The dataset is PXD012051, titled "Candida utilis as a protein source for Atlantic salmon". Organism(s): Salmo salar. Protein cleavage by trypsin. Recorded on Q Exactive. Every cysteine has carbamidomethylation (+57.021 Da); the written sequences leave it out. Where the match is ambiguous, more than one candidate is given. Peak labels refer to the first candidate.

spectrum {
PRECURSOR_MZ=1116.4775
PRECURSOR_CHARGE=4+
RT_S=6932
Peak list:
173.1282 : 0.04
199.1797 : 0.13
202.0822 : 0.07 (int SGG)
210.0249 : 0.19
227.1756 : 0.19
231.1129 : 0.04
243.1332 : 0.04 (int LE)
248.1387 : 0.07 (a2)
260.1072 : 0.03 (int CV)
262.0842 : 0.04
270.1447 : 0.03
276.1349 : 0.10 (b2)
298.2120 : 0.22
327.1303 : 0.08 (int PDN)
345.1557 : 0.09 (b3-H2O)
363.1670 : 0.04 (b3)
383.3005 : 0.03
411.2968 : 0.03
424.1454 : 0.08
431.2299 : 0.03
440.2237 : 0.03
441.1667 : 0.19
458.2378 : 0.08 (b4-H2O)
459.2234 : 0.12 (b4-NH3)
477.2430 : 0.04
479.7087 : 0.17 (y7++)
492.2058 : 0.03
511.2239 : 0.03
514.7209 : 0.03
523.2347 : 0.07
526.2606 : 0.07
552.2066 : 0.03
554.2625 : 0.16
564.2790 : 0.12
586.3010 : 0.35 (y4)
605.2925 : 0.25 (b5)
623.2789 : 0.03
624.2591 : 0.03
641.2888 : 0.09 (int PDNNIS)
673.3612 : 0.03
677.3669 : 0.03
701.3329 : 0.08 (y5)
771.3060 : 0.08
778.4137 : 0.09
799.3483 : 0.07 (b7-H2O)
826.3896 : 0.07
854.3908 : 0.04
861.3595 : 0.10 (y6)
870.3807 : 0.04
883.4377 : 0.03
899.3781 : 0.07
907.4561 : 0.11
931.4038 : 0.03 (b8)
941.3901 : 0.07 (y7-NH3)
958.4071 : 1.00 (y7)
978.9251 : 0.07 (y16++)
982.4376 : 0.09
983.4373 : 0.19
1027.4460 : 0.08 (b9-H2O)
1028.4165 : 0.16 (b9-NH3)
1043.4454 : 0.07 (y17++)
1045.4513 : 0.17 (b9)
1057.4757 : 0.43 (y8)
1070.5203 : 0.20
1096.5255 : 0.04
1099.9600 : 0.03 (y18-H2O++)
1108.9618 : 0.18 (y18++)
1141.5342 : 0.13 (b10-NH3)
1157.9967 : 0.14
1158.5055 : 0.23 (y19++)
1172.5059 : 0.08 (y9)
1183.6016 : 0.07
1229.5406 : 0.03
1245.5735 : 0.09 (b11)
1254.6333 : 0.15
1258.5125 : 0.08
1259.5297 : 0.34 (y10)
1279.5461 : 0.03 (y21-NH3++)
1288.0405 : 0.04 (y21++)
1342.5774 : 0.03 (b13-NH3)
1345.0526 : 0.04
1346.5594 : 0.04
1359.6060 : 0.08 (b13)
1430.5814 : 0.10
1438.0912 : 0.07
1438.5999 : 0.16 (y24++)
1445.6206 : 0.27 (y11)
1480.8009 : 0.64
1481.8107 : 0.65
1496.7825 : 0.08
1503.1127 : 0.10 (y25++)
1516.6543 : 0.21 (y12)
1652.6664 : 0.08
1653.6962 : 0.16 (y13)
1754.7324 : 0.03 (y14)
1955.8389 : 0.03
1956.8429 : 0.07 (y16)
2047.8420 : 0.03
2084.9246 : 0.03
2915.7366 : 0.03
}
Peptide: QFSLEPDNNISGGVEGEDCVVMESN(+0.98)THAWSDVPCDFTYR
Match confidence: fairly confident
Modifications: deamidation on N25
Elemental formula: C189H276N50O70S3
Monoisotopic mass: 4461.8736 Da
Precursor error: +1.6 ppm
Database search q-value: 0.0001
Measured neutral mass: 4461.881 Da